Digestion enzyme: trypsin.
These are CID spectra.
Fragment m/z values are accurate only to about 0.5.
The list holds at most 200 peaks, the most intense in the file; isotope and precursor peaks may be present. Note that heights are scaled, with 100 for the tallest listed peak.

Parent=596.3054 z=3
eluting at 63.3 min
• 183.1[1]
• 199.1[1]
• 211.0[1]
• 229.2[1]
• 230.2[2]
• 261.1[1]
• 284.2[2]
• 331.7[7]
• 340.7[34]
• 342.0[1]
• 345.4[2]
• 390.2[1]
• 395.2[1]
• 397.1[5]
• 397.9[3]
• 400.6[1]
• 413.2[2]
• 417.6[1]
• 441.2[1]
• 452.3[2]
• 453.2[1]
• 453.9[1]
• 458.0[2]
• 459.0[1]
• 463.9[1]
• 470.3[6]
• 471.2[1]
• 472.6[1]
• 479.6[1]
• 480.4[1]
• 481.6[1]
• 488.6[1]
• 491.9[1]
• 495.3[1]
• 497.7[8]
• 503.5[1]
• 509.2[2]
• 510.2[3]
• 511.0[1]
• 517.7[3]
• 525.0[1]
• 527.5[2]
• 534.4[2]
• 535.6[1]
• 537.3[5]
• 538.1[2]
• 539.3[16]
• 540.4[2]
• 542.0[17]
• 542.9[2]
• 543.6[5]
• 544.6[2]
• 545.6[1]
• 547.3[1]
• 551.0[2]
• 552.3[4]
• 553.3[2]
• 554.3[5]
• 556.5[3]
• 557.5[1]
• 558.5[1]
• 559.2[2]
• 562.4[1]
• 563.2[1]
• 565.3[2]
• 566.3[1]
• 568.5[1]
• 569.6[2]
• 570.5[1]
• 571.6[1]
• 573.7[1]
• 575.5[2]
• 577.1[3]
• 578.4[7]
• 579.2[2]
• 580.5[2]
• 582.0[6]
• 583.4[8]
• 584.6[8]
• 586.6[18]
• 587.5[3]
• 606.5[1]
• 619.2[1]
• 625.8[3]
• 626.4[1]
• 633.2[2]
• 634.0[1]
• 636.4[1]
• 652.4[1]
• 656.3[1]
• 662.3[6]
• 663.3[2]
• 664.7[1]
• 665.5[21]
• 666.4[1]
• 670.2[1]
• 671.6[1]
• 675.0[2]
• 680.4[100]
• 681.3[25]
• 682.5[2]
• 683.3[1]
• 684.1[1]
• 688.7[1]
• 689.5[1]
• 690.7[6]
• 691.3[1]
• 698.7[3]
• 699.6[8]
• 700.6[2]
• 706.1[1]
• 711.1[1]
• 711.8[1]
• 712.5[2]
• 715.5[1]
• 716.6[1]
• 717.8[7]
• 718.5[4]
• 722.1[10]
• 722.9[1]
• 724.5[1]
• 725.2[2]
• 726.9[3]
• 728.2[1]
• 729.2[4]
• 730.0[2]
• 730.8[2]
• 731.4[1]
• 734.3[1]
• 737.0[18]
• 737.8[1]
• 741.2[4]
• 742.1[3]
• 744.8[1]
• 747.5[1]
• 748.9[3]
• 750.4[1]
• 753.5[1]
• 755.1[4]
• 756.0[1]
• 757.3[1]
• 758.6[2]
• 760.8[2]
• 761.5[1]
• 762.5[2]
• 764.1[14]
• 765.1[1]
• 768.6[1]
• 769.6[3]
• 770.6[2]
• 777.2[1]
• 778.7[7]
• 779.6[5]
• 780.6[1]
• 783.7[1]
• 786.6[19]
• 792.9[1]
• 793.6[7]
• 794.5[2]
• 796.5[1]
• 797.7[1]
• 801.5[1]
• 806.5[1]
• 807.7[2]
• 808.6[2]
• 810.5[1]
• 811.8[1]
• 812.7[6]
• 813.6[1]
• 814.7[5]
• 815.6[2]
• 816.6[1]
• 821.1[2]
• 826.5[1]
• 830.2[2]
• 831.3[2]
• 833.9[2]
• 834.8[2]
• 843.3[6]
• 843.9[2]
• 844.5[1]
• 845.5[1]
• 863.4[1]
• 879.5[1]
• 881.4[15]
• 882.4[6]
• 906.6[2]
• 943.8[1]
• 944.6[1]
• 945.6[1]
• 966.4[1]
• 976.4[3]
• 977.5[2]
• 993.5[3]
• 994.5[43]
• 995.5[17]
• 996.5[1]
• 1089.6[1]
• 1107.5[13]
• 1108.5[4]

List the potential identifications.
YPEFTDGALIPLGEHK (confidence 0.99)

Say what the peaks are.
413.2 = y3 +EHK, 470.3 = y4 +G, 583.4 = y5 +L, 680.4 = y6 +P, 340.7 = y6++, 793.6 = y7 +I, 906.6 = y8 +L, 699.6 = y13++, 764.1 = y14++ +E, 542.0 = y15+++ +P, 537.3 = b4, 881.4 = b8, 994.5 = b9 +L, 497.7 = b9++, 1107.5 = b10 +I, 554.3 = b10++, 821.1 = b15++, 565.3 = y5-H2O, 471.2 = y4 13C, 538.1 = b4 13C, 681.3 = y6 13C, 794.5 = y7 13C, 882.4 = b8 13C, 995.5 = b9 13C, 1108.5 = b10 13C

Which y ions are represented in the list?
y3, y4, y5, y6, y7, y8, y13, y14 and y15.

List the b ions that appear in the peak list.
b4, b8, b9, b10 and b15.

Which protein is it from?
Alpha-glucosidase (SAMN02745229_02844, A0A1M5ZZ77, Butyrivibrio fibrisolvens), residues 595 to 610.

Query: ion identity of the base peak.
The ion y6 accounts for m/z 680.4: the last 6 residues (PLGEHK), charge 1+.